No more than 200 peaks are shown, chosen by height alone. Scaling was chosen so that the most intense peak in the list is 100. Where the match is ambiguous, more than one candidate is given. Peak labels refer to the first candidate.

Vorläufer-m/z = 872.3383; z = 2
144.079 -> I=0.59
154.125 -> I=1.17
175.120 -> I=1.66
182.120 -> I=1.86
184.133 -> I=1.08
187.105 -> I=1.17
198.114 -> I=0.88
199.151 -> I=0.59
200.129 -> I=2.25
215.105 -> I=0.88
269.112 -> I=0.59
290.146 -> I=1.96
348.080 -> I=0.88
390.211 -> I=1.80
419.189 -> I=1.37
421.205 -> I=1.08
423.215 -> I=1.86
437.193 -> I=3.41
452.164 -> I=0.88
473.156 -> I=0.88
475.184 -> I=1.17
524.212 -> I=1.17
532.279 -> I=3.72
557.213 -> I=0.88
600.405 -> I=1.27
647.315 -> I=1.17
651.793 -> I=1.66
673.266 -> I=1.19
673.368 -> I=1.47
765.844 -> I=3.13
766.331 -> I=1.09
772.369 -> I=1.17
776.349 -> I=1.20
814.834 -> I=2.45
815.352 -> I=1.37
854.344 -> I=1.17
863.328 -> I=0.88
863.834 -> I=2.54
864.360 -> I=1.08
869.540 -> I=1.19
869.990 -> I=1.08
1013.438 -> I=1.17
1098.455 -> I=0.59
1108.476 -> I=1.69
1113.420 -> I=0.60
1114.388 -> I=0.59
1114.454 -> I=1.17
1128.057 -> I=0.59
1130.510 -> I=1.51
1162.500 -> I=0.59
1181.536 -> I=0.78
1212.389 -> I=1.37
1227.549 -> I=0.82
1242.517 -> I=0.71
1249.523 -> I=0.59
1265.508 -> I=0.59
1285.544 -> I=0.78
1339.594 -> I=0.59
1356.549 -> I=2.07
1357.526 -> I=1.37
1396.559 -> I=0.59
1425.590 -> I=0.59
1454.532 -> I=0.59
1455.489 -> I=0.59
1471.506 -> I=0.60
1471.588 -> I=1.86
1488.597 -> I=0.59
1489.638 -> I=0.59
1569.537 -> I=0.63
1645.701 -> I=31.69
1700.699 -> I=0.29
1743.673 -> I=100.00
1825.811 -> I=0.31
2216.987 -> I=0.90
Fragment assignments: y1 at 175.120, a2 at 187.105, b2 at 215.105, y2 at 290.146, y3 at 419.189, y4 at 532.279, y11-H3PO4^2+ at 651.793, y13-H3PO4^2+ at 765.844, y6 at 776.349, y13^2+ at 814.834, precursor-H2O^2+ at 863.328, precursor-NH3^2+ at 863.834, b10-H3PO4 at 1114.454, y9-H3PO4 at 1130.510, b10 at 1212.389, b12-H3PO4 at 1356.549, b12 at 1454.532, b13-H3PO4 at 1471.588, b13 at 1569.537, precursor at 1743.673
Candidate sequences: {"DVEGDS(+79.97)EREDLEDR": "90%"}
Mods: phosphorylation on S6
Theoretical neutral mass: 1742.6632 Da
Precursor error: -0.7 ppm
Backbone bonds with an ion: 7 of 13
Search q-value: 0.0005

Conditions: Sample details: organism: Physcomitrella patens. The protein sample was treated with trypsin for digestion. The measurements were made on TripleTOF 5600.